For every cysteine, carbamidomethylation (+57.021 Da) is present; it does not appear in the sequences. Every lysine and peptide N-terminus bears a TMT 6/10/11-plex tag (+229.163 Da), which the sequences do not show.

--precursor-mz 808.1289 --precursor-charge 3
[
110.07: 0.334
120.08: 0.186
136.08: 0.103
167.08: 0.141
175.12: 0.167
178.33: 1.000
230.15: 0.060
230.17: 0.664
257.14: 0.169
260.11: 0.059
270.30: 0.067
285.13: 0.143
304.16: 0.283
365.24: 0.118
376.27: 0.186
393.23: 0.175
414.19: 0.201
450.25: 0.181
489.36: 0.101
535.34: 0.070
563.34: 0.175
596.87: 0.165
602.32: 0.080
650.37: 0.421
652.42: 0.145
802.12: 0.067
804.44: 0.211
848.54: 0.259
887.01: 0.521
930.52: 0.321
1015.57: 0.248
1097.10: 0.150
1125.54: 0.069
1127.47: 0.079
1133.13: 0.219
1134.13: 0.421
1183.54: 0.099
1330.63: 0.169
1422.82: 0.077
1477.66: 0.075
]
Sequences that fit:
#1 YGLSPGPVTESTRPVYLK - high, 99%
PTMs: only the fixed ones | Formula: C106[13C]8H182N24[15N]2O31 | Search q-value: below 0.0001 | Protein: Inner nuclear membrane protein Man1 (LEMD3, Q9Y2U8) | Protein's organism: Homo sapiens
Ions assigned:
y1 +K: 376.27
y2 +L: 489.36
y3 +Y: 652.42
y5 +PV: 848.54
y8++ +STR: 596.87
y10 +TE: 1422.82
y14++: 887.01
y15++ +S: 930.52
y17++ +GL: 1015.57
b1 +Y: 393.23
b2 +G: 450.25
b3 +L: 563.34
b4 +S: 650.37
b6 +PG: 804.44
a1: 365.24
a3: 535.34
p-H2O+++: 802.12
Y immonium: 136.08
tag ion: 230.17

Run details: Sample from Homo sapiens. Recorded for this sample: material: cultured cells. Proteins were proteolysed with trypsin. Instrument used: Orbitrap Fusion Lumos. Fragmentation used: HCD.